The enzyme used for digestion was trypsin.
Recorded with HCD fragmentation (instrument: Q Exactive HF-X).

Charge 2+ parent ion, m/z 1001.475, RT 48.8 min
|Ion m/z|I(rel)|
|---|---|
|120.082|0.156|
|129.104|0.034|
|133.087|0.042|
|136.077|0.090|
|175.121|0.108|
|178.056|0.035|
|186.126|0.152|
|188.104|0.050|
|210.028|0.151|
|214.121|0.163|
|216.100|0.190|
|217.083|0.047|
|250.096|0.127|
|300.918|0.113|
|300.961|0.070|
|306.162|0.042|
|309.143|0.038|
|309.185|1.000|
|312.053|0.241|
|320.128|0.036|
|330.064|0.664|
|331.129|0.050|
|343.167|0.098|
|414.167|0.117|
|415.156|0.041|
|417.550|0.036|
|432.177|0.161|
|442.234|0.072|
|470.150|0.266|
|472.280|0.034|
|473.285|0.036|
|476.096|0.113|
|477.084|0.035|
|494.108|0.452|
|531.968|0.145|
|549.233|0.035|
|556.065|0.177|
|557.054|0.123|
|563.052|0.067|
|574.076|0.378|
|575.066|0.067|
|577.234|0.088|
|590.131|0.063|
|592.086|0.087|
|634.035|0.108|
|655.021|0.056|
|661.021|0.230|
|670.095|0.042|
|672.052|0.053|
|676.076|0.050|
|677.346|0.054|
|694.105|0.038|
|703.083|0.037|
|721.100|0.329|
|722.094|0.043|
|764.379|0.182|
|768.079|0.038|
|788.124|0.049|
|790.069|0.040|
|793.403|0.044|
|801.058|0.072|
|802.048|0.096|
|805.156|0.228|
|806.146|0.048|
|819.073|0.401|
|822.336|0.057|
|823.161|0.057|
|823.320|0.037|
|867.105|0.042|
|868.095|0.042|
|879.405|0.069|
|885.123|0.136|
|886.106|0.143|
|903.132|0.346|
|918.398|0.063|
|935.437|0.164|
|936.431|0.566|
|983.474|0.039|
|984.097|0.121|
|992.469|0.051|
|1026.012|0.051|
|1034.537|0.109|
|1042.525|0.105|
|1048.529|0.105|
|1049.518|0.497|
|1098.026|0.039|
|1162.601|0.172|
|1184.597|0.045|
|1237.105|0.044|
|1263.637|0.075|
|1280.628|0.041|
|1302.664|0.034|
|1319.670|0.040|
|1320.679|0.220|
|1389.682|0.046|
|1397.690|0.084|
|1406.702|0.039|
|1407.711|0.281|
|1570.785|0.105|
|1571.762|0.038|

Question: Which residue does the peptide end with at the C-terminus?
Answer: Arginine (R).

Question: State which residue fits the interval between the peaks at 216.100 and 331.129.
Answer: With a residue mass of 115.027, aspartate (D) matches the gap of 115.029.

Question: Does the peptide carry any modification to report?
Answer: Yes. Present: deamidation on N12.

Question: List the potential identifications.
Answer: NTDTYSGTIIGN(+0.98)SGSNLMR (very high)

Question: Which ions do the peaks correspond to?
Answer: Imm-Y (136.08) | y1 (175.12) | a2 (188.10) | b2 (216.10) | y2 (306.16) | b3 (331.13) | b4-H2O (414.17) | b4-NH3 (415.16) | b4 (432.18) | b5-H2O (577.23) | y6 (677.35) | y7 (764.38) | b8-H2O (822.34) | b8-NH3 (823.32) | y8 (879.41) | y18-H2O++ (935.44) | y9 (936.43) | parent-H2O++ (992.47) | y10 (1049.52) | y11 (1162.60) | y12 (1263.64) | y13-H2O (1302.66) | y13 (1320.68) | y14-H2O (1389.68) | y14 (1407.71) | y15 (1570.79)